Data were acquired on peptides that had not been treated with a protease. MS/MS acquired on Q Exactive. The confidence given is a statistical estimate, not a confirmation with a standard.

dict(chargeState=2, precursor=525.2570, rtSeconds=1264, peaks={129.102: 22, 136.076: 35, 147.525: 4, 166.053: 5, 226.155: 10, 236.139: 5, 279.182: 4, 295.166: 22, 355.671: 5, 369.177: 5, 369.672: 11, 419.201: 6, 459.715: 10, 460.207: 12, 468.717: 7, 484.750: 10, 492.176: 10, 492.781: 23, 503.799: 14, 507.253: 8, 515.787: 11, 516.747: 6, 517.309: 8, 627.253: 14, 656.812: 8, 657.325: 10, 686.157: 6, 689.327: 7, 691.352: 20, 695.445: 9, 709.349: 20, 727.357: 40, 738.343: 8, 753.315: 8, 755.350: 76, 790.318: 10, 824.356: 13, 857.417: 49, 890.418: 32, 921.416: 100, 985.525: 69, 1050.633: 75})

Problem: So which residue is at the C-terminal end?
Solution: Leucine or isoleucine [L/I].

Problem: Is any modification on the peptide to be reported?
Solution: Yes, as follows: oxidation on M5.

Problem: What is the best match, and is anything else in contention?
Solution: KPASM[+15.9949]SHYL 0.99

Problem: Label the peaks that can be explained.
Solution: 295.166 is y2, 753.315 is y6, 824.356 is y7, 921.416 is y8, 226.155 is b2, 755.350 is b7, 459.715 is b8++, 689.327 is y6-CH4SO, 857.417 is y8-CH4SO, 279.182 is b3-H2O, 691.352 is b7-CH4SO, 369.177 is b7-H2O++, 369.672 is b7-NH3++, 727.357 is a7, 516.747 is prec-NH3++, 627.253 is int. PASM[+15.9949]SH, 136.076 is immonium Y

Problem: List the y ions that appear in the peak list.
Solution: y2, y6, y7 and y8.

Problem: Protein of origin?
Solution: Dimethylaniline monooxygenase [N-oxide-forming] 4 (FMO4, P31512), residues 507 to 515.

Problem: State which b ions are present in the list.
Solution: b2, b7 and b8.